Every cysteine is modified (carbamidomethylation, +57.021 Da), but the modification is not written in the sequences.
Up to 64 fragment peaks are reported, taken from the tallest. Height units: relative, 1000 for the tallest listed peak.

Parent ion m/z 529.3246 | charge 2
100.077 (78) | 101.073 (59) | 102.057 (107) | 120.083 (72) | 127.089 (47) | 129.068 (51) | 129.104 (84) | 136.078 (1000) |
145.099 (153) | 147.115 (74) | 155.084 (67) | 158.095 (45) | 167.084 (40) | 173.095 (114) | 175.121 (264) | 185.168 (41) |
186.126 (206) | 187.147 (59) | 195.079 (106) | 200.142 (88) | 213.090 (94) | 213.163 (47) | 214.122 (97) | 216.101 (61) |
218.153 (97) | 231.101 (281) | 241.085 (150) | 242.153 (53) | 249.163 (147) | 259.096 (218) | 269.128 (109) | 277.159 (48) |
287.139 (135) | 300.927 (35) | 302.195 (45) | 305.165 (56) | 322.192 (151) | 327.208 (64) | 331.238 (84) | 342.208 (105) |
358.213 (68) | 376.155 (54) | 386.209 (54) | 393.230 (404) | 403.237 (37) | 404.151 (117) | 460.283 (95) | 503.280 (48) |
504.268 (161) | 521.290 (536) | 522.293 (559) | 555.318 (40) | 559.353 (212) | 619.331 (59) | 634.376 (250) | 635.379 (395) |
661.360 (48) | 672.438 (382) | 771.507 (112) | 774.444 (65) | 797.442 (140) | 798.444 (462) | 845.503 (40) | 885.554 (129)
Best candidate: ATNVIVEIAK
Match confidence: secure, 99%
Modifications: none; Mass error: +15.8 ppm; Backbone bonds with an ion: 8 of 9; Protein match: Peptidase T (pepT, A0A2R8A0R2); Taxon: Carnobacterium divergens; Observed mass: 1056.635 Da
Fragment assignments: Imm-E 102.057; y1-H2O 129.104; a2 145.099; y1 147.115; b2-H2O 155.084; b2 173.095; y2-H2O 200.142; y2 218.153; b3-H2O 269.128; b3 287.139; y3 331.238; a4 358.213; b4 386.209; y4 460.283; y5 559.353; y6 672.438; y7 771.507; y8 885.554
Another precursor seems to contribute: EEYLQAFR (2+), giving y1 175.121; b2 259.096; y2 322.192; y3 393.230; y4 521.290; y5 634.376; y6 797.442

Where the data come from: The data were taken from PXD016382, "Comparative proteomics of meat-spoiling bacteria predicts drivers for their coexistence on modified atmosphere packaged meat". Sample conditions: material: bacterial cells; medium: meat simulation medium; time: exponential growth phase. The protease used was trypsin. Measured on Q Exactive HF-X (HCD).